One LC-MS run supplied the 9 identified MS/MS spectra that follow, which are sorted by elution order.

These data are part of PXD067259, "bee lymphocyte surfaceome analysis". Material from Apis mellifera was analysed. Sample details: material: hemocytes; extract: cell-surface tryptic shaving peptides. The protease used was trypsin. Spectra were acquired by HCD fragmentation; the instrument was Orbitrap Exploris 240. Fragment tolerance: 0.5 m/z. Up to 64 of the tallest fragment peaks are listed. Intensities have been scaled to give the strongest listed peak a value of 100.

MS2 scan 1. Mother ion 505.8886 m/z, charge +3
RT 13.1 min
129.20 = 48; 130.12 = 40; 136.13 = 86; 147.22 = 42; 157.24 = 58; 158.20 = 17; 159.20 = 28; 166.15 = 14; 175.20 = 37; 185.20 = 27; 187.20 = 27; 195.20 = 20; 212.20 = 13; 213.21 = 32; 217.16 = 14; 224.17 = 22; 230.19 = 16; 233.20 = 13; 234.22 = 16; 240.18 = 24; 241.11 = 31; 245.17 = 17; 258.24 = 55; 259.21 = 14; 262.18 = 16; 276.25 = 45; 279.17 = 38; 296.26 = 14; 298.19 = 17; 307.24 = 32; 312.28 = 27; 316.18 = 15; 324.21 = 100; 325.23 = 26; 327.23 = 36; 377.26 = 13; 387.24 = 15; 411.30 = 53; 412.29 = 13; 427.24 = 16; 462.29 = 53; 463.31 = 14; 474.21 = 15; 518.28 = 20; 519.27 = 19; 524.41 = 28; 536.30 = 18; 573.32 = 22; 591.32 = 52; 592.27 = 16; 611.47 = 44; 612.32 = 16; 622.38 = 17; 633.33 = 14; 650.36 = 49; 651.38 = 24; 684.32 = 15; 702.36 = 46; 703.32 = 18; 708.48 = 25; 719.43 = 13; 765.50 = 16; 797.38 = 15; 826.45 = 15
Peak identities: 324.21 (b2) | 462.29 (y4) | 591.32 (y5) | 650.36 (b5) | 129.20 (y1-H2O) | 276.25 (y2) | 147.22 (y1) | 159.20 (immonium W) | 651.38 (b5 isotope) | 573.32 (y5-H2O) | 518.28 (b4-H2O) | 536.30 (b4) | 622.38 (a5) | 592.27 (y5 isotope) | 797.38 (b6) | 387.24 (y3-H2O) | 633.33 (b5-NH3) | 296.26 (a2 or y5 2+) | 719.43 (y6)
Sequences that fit:
#1 WHPDNFQEGEEK [0.99]

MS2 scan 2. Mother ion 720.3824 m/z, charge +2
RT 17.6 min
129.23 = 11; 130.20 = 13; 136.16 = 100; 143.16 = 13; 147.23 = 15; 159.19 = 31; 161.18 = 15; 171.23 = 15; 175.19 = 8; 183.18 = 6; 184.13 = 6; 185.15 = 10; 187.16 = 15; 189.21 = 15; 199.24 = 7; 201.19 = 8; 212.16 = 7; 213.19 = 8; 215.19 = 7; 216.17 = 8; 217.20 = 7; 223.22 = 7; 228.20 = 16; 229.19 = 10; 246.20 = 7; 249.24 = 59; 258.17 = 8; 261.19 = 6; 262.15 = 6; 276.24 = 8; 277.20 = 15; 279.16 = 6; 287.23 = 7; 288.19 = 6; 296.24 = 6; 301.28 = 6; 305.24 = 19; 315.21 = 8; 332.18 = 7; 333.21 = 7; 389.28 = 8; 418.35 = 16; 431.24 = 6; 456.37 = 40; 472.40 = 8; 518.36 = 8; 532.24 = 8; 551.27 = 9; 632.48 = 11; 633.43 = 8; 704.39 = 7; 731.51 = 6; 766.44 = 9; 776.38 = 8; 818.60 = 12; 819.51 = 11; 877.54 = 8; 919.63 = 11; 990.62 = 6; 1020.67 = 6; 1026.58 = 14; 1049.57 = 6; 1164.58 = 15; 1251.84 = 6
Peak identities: 305.24 (y3) | 418.35 (y4) | 228.20 (b3-H2O) | 189.21 (b2) | 171.23 (b2-H2O) | 147.23 (y1) | 161.18 (a2) | 130.20 (y1-NH3) | 818.60 (y8) | 919.63 (y9) | 632.48 (y6) | 129.23 (y1-H2O) | 315.21 (b4-H2O) | 287.23 (y3-H2O) | 333.21 (b4) | 246.20 (b3) | 1020.67 (y10) | 731.51 (y7) | 1251.84 (y13)
Sequences that fit:
#1 STGSSTTSVTIIGTK [0.99]

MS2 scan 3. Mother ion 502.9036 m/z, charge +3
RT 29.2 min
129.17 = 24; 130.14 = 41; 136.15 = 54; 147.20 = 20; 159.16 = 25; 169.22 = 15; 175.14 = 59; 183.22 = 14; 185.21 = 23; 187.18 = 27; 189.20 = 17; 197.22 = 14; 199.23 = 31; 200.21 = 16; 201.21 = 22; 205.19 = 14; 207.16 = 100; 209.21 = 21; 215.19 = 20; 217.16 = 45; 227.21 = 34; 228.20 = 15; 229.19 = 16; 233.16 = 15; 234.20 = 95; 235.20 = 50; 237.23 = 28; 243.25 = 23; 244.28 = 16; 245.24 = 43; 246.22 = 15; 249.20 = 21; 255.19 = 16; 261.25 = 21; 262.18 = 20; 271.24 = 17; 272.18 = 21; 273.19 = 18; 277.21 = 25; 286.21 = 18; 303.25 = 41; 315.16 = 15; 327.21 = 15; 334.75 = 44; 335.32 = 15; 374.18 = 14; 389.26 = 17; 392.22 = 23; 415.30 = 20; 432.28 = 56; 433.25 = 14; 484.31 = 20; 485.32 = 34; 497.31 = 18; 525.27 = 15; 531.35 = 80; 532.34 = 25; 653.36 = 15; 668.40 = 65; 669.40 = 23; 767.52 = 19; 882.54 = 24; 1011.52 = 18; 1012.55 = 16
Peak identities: 234.20 (a2) | 531.35 (y5) | 668.40 (y6) | 175.14 (y1) | 432.28 (y4) | 334.75 (y6 2+) | 303.25 (y3) | 532.34 (y5 isotope) | 882.54 (y8) | 669.40 (y6 isotope) | 767.52 (y7) | 1011.52 (y9) | 286.21 (y3-NH3) | 229.19 (y2-NH3) | 246.22 (y2) | 433.25 (y4 isotope)
Sequences that fit:
#1 NFSFEDVHVEGAR [0.99]

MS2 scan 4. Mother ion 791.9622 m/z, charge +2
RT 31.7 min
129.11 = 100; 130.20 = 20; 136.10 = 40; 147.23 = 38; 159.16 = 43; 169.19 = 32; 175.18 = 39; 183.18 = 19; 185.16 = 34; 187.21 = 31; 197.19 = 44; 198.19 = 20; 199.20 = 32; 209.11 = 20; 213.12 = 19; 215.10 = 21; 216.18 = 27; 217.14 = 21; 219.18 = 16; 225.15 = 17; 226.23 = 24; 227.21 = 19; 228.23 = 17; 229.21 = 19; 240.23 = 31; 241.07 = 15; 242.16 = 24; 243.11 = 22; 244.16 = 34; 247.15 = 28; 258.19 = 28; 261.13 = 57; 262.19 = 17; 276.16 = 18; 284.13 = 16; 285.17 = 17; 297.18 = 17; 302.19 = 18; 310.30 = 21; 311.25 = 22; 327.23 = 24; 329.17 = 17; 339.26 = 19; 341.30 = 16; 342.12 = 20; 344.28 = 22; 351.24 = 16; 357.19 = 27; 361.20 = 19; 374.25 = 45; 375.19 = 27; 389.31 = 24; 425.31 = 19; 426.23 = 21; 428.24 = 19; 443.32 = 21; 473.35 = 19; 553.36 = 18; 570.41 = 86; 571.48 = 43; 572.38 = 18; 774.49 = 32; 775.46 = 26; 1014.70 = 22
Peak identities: 129.11 (y1-H2O) | 570.41 (y5) | 261.13 (y2) | 374.25 (y3) | 571.48 (y5 isotope) | 147.23 (y1) | 244.16 (y2-NH3) | 240.23 (b2-H2O) | 258.19 (b2) | 342.12 (b3-NH3) | 473.35 (y4) | 553.36 (y5-NH3) | 341.30 (b3-H2O)
Sequences that fit:
#1 KETITNINVPVLNK [0.90]

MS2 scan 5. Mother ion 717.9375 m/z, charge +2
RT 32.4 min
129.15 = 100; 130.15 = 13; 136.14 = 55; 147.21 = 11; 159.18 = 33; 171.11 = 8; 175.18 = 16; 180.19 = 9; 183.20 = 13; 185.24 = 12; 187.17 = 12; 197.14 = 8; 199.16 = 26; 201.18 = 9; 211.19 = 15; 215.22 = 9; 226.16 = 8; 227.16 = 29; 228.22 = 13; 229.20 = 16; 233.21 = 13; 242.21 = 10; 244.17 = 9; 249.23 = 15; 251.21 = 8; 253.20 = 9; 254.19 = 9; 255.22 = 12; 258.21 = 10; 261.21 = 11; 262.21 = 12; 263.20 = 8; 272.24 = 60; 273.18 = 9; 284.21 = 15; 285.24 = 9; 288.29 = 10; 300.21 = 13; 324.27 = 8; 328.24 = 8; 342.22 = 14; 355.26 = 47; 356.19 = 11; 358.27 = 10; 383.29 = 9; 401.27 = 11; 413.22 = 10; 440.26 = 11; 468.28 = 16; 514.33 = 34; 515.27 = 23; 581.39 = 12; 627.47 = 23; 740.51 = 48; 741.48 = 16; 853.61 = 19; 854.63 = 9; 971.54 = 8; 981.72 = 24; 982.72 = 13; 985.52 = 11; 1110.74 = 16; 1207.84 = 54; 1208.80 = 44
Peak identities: 272.24 (y2) | 1207.84 (y10) | 740.51 (y6) | 1208.80 (y10 isotope) | 514.33 (y4) | 981.72 (y8) | 627.47 (y5) | 853.61 (y7) | 741.48 (y6 isotope) | 175.18 (y1) | 1110.74 (y9) | 211.19 (b2-NH3) | 228.22 (b2) | 982.72 (y8 isotope) | 255.22 (y2-NH3) | 401.27 (y3) | 854.63 (y7 isotope) | 254.19 (y2-H2O) | 383.29 (y3-H2O)
Sequences that fit:
#1 VKPEQILIIEPR [0.99]

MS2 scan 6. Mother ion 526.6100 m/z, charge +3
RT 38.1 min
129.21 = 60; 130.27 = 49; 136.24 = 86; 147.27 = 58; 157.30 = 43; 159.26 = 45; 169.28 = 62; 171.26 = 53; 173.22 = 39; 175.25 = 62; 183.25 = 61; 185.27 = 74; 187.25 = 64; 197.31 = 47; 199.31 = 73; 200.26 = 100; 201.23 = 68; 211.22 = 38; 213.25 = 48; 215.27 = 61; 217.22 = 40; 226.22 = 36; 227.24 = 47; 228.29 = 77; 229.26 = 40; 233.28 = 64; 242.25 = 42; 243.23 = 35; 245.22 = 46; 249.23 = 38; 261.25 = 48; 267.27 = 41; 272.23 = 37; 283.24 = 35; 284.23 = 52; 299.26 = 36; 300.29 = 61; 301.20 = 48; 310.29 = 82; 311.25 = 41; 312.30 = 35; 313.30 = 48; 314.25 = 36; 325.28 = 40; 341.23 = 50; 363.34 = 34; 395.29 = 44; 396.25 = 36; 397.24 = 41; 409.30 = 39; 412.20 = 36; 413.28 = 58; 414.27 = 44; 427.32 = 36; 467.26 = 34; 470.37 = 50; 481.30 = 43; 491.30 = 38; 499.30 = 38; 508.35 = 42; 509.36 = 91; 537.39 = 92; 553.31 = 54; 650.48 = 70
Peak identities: 200.26 (a2) | 537.39 (y5) | 136.24 (immonium Y) | 310.29 (y2) | 228.29 (b2) | 650.48 (y6) | 147.27 (y1) | 409.30 (y3)
Sequences that fit:
#1 NINTDEAAVLGAVYK [0.90]

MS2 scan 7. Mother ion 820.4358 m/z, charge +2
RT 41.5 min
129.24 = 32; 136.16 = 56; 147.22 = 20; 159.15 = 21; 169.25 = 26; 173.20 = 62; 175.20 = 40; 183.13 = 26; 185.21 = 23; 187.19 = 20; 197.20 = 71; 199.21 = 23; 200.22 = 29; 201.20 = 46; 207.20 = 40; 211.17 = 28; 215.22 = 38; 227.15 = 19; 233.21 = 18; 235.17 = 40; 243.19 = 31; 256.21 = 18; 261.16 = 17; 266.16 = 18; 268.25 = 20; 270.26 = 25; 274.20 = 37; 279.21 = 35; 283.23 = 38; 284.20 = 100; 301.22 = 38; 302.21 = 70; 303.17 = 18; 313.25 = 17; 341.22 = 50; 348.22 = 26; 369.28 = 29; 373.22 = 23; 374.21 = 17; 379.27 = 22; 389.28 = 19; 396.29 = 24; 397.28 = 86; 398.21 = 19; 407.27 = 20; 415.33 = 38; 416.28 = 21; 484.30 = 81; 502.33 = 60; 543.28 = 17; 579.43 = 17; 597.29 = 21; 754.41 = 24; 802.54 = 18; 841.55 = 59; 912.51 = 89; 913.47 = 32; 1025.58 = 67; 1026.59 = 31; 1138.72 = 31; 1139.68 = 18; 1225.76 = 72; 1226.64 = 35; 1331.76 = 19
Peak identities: 284.20 (b3-H2O) | 912.51 (y8) | 397.28 (b4-H2O) | 484.30 (b5-H2O) | 1225.76 (y11) | 197.20 (b2-H2O) | 302.21 (b3) | 1025.58 (y9) | 502.33 (y4 or b5) | 841.55 (y7) | 175.20 (y1) | 215.22 (b2) | 415.33 (b4) | 274.20 (a3 or y2) | 1226.64 (y11 isotope) | 913.47 (y8 isotope) | 1138.72 (y10) | 1026.59 (y9 isotope) | 754.41 (y6) | 373.22 (y3) | 597.29 (b6-H2O) | 187.19 (a2) | 398.21 (b4-H2O isotope) | 256.21 (y2-H2O) | 1139.68 (y10 isotope)
Sequences that fit:
#1 [+42.0106]-TASLSLLASHDEVVR [0.99]

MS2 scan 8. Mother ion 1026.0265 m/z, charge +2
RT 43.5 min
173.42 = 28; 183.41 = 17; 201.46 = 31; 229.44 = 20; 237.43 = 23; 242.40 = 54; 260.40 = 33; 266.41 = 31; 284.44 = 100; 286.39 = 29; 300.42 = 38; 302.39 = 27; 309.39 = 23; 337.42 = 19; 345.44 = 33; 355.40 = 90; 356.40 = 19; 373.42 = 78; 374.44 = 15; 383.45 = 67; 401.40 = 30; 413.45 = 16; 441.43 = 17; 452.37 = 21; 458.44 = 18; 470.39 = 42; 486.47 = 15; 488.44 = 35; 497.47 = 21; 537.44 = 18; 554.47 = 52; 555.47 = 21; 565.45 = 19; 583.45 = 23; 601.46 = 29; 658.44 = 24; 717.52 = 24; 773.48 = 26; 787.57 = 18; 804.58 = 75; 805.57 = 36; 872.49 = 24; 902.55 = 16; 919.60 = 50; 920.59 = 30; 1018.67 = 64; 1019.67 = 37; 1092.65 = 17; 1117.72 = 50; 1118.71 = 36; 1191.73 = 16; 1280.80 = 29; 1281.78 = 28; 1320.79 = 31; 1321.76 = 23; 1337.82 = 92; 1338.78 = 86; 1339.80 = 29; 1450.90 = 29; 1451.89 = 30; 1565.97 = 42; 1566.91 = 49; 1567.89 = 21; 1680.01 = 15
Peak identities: 1337.82 (y12) | 355.40 (b4-H2O) | 1338.78 (y12 isotope) | 373.42 (b4) | 804.58 (y7) | 383.45 (y3) | 1018.67 (y9) | 554.47 (y5) | 1117.72 (y10) | 919.60 (y8) | 1566.91 (y14 isotope) | 1565.97 (y14) | 1019.67 (y9 isotope) | 1118.71 (y10 isotope) | 805.57 (y7 isotope) | 1320.79 (y12-NH3) | 201.46 (b2) | 1451.89 (y13 isotope) | 920.59 (y8 isotope) | 601.46 (b6) | 1280.80 (y11) | 1450.90 (y13) | 173.42 (a2) | 1281.78 (y11 isotope) | 302.39 (b3) | 717.52 (y6) | 583.45 (b6-H2O) | 1321.76 (y12-NH3 isotope) | 555.47 (y5 isotope) | 497.47 (y4) | 356.40 (b4-H2O isotope) | 537.44 (y5-NH3) | 787.57 (y7-NH3) | 458.44 (a5) | 183.41 (b2-H2O or y3-H2O 2+) | 902.55 (y8-NH3) | 374.44 (b4 isotope) | 486.47 (b5)
Sequences that fit:
#1 ISTAIDLGYVVDSYGNHVK [0.99]

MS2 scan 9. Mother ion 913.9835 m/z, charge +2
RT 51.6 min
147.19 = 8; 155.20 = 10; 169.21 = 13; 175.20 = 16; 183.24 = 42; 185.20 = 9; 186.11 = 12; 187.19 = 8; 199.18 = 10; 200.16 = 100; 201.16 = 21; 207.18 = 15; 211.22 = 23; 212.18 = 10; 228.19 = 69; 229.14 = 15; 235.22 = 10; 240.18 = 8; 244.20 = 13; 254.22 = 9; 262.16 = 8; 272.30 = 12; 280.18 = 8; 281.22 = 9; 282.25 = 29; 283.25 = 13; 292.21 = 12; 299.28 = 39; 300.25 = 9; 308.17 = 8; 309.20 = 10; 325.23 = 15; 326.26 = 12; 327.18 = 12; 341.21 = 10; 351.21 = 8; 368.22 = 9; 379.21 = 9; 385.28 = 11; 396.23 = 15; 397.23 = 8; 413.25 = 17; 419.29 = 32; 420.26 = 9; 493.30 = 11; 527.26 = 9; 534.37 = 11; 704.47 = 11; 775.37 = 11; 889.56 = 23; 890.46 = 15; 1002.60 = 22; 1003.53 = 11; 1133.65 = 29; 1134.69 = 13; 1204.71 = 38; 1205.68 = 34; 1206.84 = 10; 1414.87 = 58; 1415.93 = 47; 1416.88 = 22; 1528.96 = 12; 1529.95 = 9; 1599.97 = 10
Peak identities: 200.16 (a2) | 228.19 (b2) | 1414.87 (y13) | 1415.93 (y13 isotope) | 299.28 (b3) | 1204.71 (y11) | 1205.68 (y11 isotope) | 419.29 (y3) | 282.25 (b3-NH3) | 1133.65 (y10) | 211.22 (b2-NH3) | 889.56 (y8) | 1002.60 (y9) | 413.25 (b4) | 175.20 (y1) | 396.23 (b4-NH3) | 890.46 (y8 isotope) | 1134.69 (y10 isotope) | 1528.96 (y14) | 385.28 (a4) | 704.47 (y6) | 775.37 (y7) | 1003.53 (y9 isotope) | 534.37 (y4) | 493.30 (b5-NH3) | 1599.97 (y15) | 420.26 (y3 isotope) | 281.22 (b3-H2O) | 1529.95 (y14 isotope)
Sequences that fit:
#1 NIANPIAMLNAAVDMLR [0.99]